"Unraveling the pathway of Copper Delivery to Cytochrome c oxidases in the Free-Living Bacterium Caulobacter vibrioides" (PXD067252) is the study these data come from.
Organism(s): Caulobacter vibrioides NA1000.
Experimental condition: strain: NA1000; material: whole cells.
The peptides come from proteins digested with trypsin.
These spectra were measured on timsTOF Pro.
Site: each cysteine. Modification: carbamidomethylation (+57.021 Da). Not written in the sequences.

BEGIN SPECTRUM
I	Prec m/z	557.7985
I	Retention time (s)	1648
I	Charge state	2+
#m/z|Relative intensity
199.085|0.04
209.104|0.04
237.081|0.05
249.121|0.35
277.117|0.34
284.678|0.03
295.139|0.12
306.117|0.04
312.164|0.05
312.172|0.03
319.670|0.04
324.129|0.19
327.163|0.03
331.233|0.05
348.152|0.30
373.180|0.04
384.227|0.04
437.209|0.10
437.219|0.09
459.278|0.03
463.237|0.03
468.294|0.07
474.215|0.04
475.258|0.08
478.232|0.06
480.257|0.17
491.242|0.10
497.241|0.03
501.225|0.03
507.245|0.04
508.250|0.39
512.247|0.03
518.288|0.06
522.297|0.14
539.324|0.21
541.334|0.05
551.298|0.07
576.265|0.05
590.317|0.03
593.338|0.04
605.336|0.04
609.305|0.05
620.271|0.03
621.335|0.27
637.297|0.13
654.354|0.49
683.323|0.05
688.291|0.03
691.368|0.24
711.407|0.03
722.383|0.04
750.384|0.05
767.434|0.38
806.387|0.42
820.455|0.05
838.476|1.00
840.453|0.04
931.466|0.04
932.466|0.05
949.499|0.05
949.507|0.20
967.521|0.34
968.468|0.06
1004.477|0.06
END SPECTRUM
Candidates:
* FEALDAHIAK (confidence 99%)
PTMs: none | Molecular formula: C51H79N13O15 | Mass error: +0.5 ppm | Matched intensity: 57% | Bonds covered: 8 of 9 | Protein: Transketolase (CCNA_03735, A0A0H3CFS6) | Precursor neutral mass: 1113.582 Da | Specificity: one end was not made by the enzyme
Peak assignments: [(209.104, "int(AH)"), (249.121, "a2"), (277.117, "b2"), (324.129, "int(DAH)"), (331.233, "y3"), (348.152, "b3"), (384.227, "y7²⁺"), (437.209, "int(LDAH)"), (468.294, "y4"), (475.258, "y9-H2O²⁺"), (522.297, "y5-NH3"), (539.324, "y5"), (576.265, "b5"), (654.354, "y6"), (767.434, "y7"), (820.455, "y8-H2O"), (838.476, "y8"), (949.507, "y9-H2O"), (967.521, "y9"), (968.468, "b9")]